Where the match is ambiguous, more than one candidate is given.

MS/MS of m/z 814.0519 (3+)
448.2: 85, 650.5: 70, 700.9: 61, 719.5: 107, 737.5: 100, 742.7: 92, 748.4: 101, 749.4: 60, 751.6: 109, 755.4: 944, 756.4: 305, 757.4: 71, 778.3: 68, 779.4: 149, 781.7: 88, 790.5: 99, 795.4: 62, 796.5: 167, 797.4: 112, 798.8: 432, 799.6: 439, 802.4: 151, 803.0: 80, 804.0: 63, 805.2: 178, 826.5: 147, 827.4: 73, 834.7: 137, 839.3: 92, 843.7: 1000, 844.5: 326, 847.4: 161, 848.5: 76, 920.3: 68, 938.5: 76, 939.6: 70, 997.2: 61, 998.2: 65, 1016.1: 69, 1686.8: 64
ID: MEDLMQVYDQFTLAPPLPSASS (very likely)
Mods: none
Elemental formula: C108H166N24O36S2
Calculated mass: 2439.1338 Da
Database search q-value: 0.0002
Source protein: Lysine-specific demethylase 6A (KDM6A, O15550)
Neutral mass: 2439.134 Da
Fragment matches: 448.2 [y5], 755.4 [y8], 826.5 [y9], 748.4 [b6], 847.4 [b7], 700.9 [b11++], 751.6 [b12++], 843.7 [b14++], 997.2 [b17++], 798.8 [b13-H2O++], 834.7 [b14-H2O++], 749.4 [b6 M+1], 756.4 [y8 M+1], 827.4 [y9 M+1], 848.5 [b7 M+1]

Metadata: The sample is from Homo sapiens. The digest was prepared with trypsin. Acquired on LTQ Orbitrap Velos with CID. Fragment tolerance: 0.5 m/z.